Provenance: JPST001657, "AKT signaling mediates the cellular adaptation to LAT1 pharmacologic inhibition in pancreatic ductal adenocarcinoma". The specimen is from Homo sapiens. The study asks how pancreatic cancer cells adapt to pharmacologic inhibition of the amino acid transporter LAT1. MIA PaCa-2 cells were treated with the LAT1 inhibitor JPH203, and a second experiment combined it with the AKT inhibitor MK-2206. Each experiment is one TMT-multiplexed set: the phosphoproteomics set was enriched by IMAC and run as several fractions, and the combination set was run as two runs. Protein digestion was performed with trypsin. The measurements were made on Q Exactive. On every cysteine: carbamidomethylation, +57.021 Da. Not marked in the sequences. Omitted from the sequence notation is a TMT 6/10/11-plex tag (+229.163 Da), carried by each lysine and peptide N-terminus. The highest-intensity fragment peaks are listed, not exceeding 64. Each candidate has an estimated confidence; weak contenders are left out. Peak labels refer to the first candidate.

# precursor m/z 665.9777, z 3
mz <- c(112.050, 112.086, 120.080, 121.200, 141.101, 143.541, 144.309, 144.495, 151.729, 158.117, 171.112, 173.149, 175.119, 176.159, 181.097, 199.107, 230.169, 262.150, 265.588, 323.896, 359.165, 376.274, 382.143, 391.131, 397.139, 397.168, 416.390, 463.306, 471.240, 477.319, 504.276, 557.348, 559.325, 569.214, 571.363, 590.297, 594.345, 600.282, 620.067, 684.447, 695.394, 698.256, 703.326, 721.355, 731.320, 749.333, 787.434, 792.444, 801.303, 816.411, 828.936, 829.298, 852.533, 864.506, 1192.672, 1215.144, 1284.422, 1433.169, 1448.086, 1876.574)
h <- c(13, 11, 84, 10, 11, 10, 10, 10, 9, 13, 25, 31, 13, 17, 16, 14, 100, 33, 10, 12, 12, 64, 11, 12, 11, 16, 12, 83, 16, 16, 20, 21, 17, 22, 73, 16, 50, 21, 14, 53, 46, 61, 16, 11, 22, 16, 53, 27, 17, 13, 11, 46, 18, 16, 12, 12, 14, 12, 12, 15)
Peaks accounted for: 376.27 y1 +K, 463.31 y2 +S, 594.35 y3 +M, 695.39 y4 +T, 792.44 y5 +P, 397.17 b1 +S[Phospho], 569.21 b3 +GD, 698.26 b4 +E, 829.30 b5 +M, 471.24 b3-H3PO4, 600.28 b4-H3PO4, 731.32 b5-H3PO4, 801.30 a5, 120.08 F immonium, 230.17 intact tag
Plausible peptides: {"S[Phospho]GDEMIFDPTMSK": "99%"}
Modified residues: phosphorylation on S1
Formula: C77[13C]8H137N16[15N]2O30PS2
Theoretical neutral mass: 1994.9136 Da
Mass error: -1.2 ppm
Bonds covered: 9 of 12